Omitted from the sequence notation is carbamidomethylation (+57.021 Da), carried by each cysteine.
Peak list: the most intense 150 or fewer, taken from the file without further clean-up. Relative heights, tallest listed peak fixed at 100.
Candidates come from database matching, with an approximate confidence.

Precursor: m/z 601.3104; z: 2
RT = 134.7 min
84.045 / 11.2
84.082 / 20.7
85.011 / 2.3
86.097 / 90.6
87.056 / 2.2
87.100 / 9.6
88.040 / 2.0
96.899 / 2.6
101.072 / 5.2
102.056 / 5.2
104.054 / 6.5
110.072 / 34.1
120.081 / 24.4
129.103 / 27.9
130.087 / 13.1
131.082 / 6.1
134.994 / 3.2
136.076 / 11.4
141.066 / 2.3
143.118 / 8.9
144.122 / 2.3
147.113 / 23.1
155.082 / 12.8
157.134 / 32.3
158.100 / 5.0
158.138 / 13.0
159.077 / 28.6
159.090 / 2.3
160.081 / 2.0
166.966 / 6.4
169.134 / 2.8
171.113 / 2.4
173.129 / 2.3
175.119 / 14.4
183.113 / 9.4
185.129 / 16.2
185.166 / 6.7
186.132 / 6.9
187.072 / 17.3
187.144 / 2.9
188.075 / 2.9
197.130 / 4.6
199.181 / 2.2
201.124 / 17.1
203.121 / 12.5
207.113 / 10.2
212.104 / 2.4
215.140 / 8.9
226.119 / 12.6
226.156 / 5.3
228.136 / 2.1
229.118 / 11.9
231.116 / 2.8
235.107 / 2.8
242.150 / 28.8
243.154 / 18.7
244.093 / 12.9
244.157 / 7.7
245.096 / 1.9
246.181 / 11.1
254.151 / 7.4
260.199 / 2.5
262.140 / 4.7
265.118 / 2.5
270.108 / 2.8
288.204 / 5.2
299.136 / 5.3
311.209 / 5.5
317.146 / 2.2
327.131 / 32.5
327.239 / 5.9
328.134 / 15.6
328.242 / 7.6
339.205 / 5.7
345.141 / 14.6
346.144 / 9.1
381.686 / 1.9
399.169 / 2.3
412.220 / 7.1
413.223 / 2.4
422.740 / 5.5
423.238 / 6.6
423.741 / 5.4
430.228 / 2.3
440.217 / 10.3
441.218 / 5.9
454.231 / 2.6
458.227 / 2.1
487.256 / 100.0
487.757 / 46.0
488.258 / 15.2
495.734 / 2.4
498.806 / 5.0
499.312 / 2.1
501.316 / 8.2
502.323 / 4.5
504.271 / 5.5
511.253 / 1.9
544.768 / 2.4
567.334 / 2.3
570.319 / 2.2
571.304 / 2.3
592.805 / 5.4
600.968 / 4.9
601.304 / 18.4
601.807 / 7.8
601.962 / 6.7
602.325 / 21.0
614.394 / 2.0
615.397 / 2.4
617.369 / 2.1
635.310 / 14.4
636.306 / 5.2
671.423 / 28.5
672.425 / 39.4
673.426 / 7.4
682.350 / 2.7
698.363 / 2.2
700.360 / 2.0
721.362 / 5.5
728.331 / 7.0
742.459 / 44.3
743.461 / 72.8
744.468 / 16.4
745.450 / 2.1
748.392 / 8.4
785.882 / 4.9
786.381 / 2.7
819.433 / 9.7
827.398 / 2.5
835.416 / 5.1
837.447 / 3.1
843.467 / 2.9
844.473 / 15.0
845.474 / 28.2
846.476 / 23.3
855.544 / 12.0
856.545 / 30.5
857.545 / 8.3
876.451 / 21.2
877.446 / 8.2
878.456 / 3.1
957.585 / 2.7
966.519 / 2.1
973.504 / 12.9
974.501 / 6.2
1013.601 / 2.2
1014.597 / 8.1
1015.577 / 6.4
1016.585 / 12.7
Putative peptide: LDPGAIMEQ[Deamidated]VK
ID confidence: confident
Mods: deamidation on Q9
Calculated mass: 1200.6060 Da
Bonds covered: 10 of 10
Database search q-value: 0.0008
Precursor neutral mass: 1200.606 Da
Peak identities: 84.045: imm(E-H2O), 84.082: imm(K-NH3), 86.097: imm(L/I), 87.100: imm(L/I) isotope, 88.040: imm(D), 102.056: imm(E), 104.054: imm(M), 129.103: y1-H2O, 130.087: y1-NH3, 147.113: y1, 201.124: a2, 226.119: internal PGA, 229.118: b2, 242.150: internal GAI, 246.181: y2, 270.108: internal DPG, 339.205: internal PGAI, 454.231: b5, 487.256: y9(2+), 487.757: y9(2+) isotope, 488.258: y9(2+) 2nd isotope, 504.271: y4, 544.768: y10(2+), 635.310: y5, 748.392: y6, 819.433: y7, 827.398: b8, 876.451: y8, 877.446: y8 isotope, 878.456: y8 2nd isotope, 973.504: y9, 974.501: y9 isotope

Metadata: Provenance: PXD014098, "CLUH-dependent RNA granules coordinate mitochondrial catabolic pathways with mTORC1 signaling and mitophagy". Species sampled: Mus musculus. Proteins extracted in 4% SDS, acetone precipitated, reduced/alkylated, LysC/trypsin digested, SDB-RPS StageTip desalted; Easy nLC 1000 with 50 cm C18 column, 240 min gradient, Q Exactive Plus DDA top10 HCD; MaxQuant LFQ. Sample conditions: material: primary hepatocytes; genotype: liver-specific Cluh knockout. Digestion of the proteins employed trypsin. Peptides were fragmented with HCD.